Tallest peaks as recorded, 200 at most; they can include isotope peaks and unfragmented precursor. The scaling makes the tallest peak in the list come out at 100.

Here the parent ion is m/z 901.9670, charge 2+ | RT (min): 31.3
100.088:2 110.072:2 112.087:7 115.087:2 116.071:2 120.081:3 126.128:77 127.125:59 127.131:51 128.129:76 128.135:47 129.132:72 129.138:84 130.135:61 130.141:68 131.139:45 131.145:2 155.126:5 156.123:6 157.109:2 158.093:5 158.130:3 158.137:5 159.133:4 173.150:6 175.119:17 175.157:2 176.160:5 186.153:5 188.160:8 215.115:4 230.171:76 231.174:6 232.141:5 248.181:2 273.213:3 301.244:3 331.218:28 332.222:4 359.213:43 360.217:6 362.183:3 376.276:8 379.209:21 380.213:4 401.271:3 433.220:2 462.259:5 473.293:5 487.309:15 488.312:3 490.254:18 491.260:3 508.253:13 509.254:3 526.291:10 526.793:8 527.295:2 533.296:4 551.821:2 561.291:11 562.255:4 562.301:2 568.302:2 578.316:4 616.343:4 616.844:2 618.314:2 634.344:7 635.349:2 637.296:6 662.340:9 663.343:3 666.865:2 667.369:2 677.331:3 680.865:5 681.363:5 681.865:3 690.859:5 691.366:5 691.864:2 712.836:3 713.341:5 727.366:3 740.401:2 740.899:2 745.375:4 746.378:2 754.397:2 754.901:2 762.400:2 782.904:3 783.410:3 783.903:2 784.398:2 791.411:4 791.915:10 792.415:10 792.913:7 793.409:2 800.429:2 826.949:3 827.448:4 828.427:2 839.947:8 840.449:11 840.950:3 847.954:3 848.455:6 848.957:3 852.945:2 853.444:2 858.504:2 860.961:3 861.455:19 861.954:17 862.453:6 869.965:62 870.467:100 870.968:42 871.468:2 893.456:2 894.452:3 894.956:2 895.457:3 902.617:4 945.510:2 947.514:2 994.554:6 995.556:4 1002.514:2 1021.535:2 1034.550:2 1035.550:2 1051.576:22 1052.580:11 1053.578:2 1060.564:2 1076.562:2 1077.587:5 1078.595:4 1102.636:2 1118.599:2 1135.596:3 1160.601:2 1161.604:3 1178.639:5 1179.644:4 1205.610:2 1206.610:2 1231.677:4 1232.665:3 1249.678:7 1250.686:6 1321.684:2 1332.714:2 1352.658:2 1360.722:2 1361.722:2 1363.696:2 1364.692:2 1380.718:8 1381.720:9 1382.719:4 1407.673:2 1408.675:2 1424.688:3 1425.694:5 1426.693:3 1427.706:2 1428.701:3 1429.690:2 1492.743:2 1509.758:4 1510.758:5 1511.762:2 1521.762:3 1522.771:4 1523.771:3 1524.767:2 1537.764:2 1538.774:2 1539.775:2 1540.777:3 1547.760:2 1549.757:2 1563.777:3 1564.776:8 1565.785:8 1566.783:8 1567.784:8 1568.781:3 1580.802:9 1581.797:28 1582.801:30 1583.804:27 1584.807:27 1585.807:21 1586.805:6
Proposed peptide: [TMT6plex]-EMATM[Oxidation]K[TMT6plex]EEFGR
Confidence: 0.99
Molecular formula: C71[13C]8H129N17[15N]2O24S2
Calculated mass: 1801.9108 Da
Intensity explained: 65%
Bonds covered: 10 of 10
Protein's organism: Mus musculus
Precursor neutral mass: 1801.919 Da
Residues the ladder does not order: none
Annotation: 112.087 R-NH3 immonium; 120.081 F immonium; 126.128 reporter ion; 127.125 reporter ion; 127.131 reporter ion; 128.129 reporter ion; 128.135 reporter ion; 129.132 reporter ion; 129.138 reporter ion; 130.135 reporter ion; 130.141 reporter ion; 131.139 reporter ion; 131.145 reporter ion; 157.109 y1-H2O; 158.093 y1-NH3; 175.119 y1; 215.115 y2-NH3; 230.171 whole tag; 231.174 whole tag isotope; 232.141 y2; 331.218 a1; 332.222 a1 isotope; 359.213 b1; 360.217 b1 isotope; 362.183 y3-NH3; 379.209 y3; 380.213 y3 isotope; 462.259 a2; 490.254 b2; 491.260 b2 isotope; 508.253 y4; 509.254 y4 isotope; 533.296 a3; 561.291 b3; 634.344 a4; 635.349 a4 isotope; 637.296 y5; 662.340 b4; 663.343 b4 isotope; 745.375 b5-CH4SO; 746.378 b5-CH4SO isotope; 869.965 precursor-CH4SO++; 870.467 precursor-CH4SO++ isotope; 870.968 precursor-CH4SO++ 2nd isotope; 871.468 precursor-CH4SO++ 3rd isotope; 893.456 precursor-NH3++; 994.554 y6; 995.556 y6 isotope; 1077.587 y7-CH4SO; 1078.595 y7-CH4SO isotope; 1102.636 b6-CH4SO; 1178.639 y8-CH4SO; 1179.644 y8-CH4SO isotope; 1231.677 b7-CH4SO; 1249.678 y9-CH4SO; 1250.686 y9-CH4SO isotope; 1360.722 b8-CH4SO; 1361.722 b8-CH4SO isotope; 1380.718 y10-CH4SO; 1381.720 y10-CH4SO isotope; 1382.719 y10-CH4SO 2nd isotope

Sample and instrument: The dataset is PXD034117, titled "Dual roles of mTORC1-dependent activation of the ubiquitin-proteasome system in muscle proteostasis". Source species: Mus musculus. Sample details: material: skeletal muscle. Enzyme used for proteolysis: trypsin. Instrument of acquisition: Q Exactive HF.